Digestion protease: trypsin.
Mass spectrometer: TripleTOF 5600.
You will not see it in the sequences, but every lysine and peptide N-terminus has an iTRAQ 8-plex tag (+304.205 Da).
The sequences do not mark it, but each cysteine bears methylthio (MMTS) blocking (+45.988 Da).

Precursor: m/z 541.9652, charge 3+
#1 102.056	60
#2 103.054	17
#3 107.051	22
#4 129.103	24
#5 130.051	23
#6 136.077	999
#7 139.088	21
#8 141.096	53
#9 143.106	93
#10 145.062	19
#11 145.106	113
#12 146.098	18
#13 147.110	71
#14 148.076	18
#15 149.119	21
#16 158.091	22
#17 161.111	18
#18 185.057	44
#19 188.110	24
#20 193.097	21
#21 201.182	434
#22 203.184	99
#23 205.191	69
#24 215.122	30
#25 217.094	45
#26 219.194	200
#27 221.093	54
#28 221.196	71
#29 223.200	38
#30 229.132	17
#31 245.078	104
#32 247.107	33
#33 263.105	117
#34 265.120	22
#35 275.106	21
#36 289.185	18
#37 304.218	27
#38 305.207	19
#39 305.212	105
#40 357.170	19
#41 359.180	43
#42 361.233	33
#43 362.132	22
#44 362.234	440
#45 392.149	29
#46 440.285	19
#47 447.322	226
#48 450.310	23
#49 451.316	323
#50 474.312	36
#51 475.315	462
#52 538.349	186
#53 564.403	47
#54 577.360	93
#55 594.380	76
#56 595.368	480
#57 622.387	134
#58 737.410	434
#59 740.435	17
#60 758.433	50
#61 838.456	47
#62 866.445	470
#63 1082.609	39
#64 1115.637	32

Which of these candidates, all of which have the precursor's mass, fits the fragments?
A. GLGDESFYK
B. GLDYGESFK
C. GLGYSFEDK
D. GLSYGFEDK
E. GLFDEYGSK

E, which is GLFDEYGSK. The matched b and y ions number 3 for A, 3 for B, 3 for C, 3 for D and 9 for E.

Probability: 0.99
Interpreted peaks:
136.077 → imm(Y)
595.368 → y3
866.445 → b5
475.315 → b2
362.234 → b1
737.410 → b4
451.316 → y1
447.322 → a2
538.349 → y2
622.387 → b3
305.212 → intact tag
577.360 → y3-H2O
594.380 → a3
102.056 → imm(E)
758.433 → y4
838.456 → a5
289.185 → y3-H2O^2
740.435 → y4-H2O